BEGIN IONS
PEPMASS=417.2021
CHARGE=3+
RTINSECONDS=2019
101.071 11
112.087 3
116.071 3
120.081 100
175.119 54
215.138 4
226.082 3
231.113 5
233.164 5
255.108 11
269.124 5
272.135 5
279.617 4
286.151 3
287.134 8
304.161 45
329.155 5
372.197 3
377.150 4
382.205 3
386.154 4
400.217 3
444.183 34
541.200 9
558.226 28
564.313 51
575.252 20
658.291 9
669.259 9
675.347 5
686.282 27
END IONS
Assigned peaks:
m/z 120.081: Imm-F
m/z 175.119: y(1)
m/z 564.313: y(4)
m/z 304.161: y(2)
m/z 444.183: b(4)
m/z 558.226: b(5)
m/z 686.282: b(6)
m/z 101.071: Imm-Q
m/z 255.108: b(2)-NH3
m/z 669.259: b(6)-NH3
m/z 541.200: b(5)-NH3
m/z 658.291: a(6)
m/z 287.134: y(2)-NH3
m/z 272.135: b(2)
m/z 675.347: y(5)-NH3
m/z 329.155: b(3)
m/z 279.617: b(5)^2
m/z 400.217: y(3)-NH3
m/z 286.151: y(2)-H2O
m/z 112.087: Imm-R-NH3
Peptide: DRGDNQFLER - 99%
Chemical formula: C51H80N18O19; Monoisotopic mass: 1248.5847 Da; Share of listed intensity explained: 88%; From protein: Small ribosomal subunit protein uS5 (rpsE, A0A4Y4B1K9); Location: 54-63; Neutral mass: 1248.584 Da; Stretches of unproven order: D1-R2, F7-L8

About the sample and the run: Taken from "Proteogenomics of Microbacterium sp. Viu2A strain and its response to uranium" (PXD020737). Material from Microbacterium sp. was analysed. The sample: strain: Viu2A. Cleavage enzyme: trypsin. What were the spectra measured on? Q Exactive HF.